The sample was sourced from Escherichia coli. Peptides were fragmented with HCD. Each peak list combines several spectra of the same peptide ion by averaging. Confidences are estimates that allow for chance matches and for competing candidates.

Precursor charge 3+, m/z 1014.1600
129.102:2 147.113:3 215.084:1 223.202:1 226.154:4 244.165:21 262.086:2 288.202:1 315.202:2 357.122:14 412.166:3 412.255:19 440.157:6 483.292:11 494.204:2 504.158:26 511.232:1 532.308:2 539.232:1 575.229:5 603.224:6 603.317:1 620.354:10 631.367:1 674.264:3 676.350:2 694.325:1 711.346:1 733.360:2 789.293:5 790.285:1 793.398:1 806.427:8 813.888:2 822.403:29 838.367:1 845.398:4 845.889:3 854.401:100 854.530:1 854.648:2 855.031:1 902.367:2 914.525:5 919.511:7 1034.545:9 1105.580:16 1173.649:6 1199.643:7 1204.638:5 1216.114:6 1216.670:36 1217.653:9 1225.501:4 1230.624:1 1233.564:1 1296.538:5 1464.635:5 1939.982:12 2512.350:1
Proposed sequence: EEYPQSAAIDLRCVNM(+15.99)VADLWHAPAPK (confident)
Modifications: oxidation on M16
Matched intensity: 29%
Fragment assignments: 129.102 is y1-H2O; 147.113 is y1; 226.154 is y2-H2O; 244.165 is y2; 315.202 is y3; 412.255 is y4; 483.292 is y5; 603.317 is y6-NH3; 620.354 is y6; 676.350 is y12++; 733.360 is y13++; 806.427 is y7; 845.398 is b15++; 845.889 is b15++ isotope; 919.511 is y8; 1034.545 is y9; 1105.580 is y10; 1204.638 is y11